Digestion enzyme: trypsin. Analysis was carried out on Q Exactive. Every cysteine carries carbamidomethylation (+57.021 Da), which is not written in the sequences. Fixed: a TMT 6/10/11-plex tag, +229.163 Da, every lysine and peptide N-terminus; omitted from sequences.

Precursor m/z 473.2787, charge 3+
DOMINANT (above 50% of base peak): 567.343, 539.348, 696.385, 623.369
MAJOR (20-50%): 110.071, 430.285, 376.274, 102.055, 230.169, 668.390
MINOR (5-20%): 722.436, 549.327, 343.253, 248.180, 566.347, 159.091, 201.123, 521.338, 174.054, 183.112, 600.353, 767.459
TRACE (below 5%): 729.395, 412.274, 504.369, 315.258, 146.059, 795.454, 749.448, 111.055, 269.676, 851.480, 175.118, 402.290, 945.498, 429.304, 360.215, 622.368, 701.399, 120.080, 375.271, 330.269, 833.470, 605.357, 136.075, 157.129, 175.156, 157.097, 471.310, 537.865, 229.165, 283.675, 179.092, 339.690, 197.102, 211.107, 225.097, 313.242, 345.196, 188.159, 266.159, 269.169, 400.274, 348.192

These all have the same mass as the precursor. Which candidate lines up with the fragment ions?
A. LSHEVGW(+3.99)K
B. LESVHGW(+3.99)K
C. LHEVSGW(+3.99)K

Option A: LSHEVGW(+3.99)K.

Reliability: 90%
Identified fragments:
376.274: y1+
566.347: y2+
283.675: y2++
623.369: y3+
722.436: y4+
851.480: y5+
343.253: b1+
430.285: b2+
567.343: b3+
696.385: b4+
795.454: b5+
605.357: y3-H2O+
833.470: y5-H2O+
412.274: b2-H2O+
549.327: b3-H2O+
339.690: b4-H2O++
315.258: a1+
402.290: a2+
539.348: a3+
668.390: a4+
767.459: a5+
157.097: int VG
197.102: int SH-CO
225.097: int SH
102.055: imm. E
110.071: imm. H
159.091: imm. W
230.169: tag ion